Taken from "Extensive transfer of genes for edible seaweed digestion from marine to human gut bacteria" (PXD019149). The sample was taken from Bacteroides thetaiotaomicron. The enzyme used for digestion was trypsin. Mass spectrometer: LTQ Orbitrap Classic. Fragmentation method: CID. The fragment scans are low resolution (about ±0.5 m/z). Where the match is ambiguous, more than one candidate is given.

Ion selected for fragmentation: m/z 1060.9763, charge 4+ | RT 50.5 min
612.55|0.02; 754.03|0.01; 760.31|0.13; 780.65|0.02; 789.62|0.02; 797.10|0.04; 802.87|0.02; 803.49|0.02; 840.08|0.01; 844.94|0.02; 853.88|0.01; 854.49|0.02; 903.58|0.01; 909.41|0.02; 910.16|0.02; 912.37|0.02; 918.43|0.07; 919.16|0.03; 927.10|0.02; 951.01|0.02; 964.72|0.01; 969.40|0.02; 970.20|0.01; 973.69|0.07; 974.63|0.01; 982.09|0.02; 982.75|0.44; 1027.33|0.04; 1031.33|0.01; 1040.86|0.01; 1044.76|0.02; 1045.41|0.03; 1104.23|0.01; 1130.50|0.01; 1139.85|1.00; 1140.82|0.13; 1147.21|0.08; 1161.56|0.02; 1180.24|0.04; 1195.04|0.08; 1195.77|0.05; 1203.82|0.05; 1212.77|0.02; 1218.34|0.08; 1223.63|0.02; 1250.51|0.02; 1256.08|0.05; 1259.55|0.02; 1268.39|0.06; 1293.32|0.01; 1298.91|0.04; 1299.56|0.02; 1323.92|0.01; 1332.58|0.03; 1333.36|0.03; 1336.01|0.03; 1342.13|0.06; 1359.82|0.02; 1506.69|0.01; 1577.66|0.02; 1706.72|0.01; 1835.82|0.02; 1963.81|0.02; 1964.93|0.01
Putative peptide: M[Oxidation]AEELNVEETKDTAEEQPQDDQAEEAAPLTHEEQLEK, very likely
Precursor mass error: -0.0 ppm; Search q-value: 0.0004; Protein match: Protein GrpE (grpE, Q8A8C4); Residues: 9-45; Protein's organism: Bacteroides thetaiotaomicron; Neutral mass: 4239.876 Da
Peak annotations:
760.31	y20+++
789.62	b14++
918.43	b16++
982.75	b17++
1139.85	y20++
1195.04	y21-NH3++ or y21-H2O++
1203.82	y21++
1218.34	y32+++
1223.63	y10+
1268.39	y22++
1298.91	y34+++
1332.58	y23++
1963.81	b17+
1964.93	b17+ isotope